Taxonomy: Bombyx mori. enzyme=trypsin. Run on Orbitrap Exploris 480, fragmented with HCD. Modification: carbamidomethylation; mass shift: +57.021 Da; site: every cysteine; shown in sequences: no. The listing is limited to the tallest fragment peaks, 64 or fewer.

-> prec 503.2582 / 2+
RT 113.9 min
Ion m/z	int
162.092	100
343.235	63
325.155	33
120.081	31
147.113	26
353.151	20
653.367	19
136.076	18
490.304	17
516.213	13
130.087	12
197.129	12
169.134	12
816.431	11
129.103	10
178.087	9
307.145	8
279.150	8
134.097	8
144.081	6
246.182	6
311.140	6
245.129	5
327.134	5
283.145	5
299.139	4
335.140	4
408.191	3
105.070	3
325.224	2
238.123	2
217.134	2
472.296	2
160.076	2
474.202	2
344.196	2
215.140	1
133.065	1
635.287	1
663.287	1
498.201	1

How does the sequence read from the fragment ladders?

Precursor at m/z 503.2582 and 2+, hence neutral mass 1004.502 Da.

y ladder, starting at 19.018 for water plus a proton, read from the C-terminus:
y1 147.113: +128.095 = K
y2 246.182: +99.069 = V
y3 343.235: +97.053 = P
y4 490.304: +147.069 = F
y5 653.367: +163.063 = Y
y6 816.431: +163.064 = Y
MH+ minus the last y ion: 189.08 = F with the terminal +42.01

Starting from a proton (1.007), the b series reads from the N-terminus:
b 353.151: +352.144 = an open gap
b 516.213: +163.062 = Y
b 663.287: +147.074 = F
Whole peptide (MH+, less water) minus the last b ion: 324.21 = an open gap

The sequence assigned to this spectrum is [+42.0106]-FYYFPVK, and its computed mass is 1004.501 Da.

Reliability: 0.85
Labelled peaks:
imm F 120.08
y1-H2O 129.10
y1-NH3 130.09
imm Y 136.08
y1 147.11
a1 162.09
internal PV-CO 169.13
internal PV 197.13
internal FP-CO 217.13
internal FP 245.13
y2 246.18
internal YF-CO 283.15
internal YY-CO 299.14
internal YF 311.14
a2 325.16
y3-H2O 325.22
internal YY 327.13
b2-H2O 335.14
y3 343.24
internal FPV 344.20
b2 353.15
internal YFP 408.19
y4-H2O 472.30
internal YYF 474.20
y4 490.30
b3-H2O 498.20
b3 516.21
a4 635.29
y5 653.37
b4 663.29
y6 816.43